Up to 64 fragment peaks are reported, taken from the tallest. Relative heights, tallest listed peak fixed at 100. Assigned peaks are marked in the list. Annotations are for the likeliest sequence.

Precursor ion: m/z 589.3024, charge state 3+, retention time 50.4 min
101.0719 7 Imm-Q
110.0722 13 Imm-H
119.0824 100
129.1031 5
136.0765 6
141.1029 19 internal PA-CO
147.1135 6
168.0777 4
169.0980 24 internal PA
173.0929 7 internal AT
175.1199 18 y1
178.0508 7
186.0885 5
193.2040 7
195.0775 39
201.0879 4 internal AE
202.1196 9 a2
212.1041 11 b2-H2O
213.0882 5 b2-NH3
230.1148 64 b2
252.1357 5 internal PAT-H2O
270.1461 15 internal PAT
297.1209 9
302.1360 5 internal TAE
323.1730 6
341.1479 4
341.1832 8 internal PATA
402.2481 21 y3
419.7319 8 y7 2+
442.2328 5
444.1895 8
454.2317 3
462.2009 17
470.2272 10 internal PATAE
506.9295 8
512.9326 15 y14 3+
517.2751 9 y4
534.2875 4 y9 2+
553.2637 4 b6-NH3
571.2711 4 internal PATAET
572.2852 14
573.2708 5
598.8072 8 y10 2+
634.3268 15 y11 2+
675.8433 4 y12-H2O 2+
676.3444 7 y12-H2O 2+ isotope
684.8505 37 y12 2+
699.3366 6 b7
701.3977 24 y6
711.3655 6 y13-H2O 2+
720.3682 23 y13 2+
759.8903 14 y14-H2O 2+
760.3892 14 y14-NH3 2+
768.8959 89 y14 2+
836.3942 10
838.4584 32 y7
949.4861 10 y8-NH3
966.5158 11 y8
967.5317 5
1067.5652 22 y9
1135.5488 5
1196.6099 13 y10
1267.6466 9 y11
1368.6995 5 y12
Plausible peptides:
1. TQPATAETQHIADQVR | high, 99%
Molecular formula: C73H120N24O27; Theoretical neutral mass: 1764.8755 Da; Precursor error: +5.6 ppm; Intensity explained: 70%; Backbone bonds with an ion: 12 of 15; Order taken from the database: T1-Q2, I11-A12, Q14-V15

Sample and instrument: The biological material was derived from Homo sapiens. Conditions of this sample: material: saliva; clinical group: healthy. Acquired with HCD fragmentation.